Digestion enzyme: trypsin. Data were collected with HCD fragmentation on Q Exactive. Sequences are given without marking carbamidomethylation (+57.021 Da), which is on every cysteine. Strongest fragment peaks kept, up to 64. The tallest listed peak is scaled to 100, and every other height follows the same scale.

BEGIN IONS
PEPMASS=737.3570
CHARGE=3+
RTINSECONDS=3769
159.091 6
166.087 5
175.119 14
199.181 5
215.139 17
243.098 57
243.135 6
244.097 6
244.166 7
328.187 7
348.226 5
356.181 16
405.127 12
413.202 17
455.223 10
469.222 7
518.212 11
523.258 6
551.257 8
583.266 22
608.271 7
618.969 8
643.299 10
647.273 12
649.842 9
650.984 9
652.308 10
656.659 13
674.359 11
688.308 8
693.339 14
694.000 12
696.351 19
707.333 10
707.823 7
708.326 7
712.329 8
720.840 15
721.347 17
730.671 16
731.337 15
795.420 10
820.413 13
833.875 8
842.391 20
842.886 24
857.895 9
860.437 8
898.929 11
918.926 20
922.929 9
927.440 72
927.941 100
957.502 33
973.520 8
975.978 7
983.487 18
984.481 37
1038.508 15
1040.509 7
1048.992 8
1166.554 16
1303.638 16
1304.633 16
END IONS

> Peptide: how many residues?
The peptide is 18 residues long.

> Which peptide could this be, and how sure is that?
  [+42.0106]-AELGLNEHHQDEVINYMR [0.99]

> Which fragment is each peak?
y1 175.119
internal EL-CO 215.139
b2 243.098
internal EL 243.135
a3 328.187
b3 356.181
b4 413.202
y3 469.222
internal NEHH 518.212
y4 583.266
y5 696.351
b12^2+ 708.326
y11-H2O^2+ 712.329
y11^2+ 721.347
precursor-H2O^3+ 731.337
y6 795.420
y13-H2O^2+ 833.875
y13^2+ 842.886
y15-H2O^2+ 918.926
y15^2+ 927.941
y16-NH3^2+ 975.978
y16^2+ 984.481
y17^2+ 1048.992

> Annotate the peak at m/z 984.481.
m/z 984.481: y16^2+, the last 16 residues (LGLNEHHQDEVINYMR), charge 2+.

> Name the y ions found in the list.
y1, y3, y4, y5, y6, y11, y13, y15, y16 and y17.

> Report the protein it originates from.
Leucine zipper transcription factor-like protein 1 (Lztfl1, Q8CDG8), residues 2 to 19.

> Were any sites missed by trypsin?
No missed sites.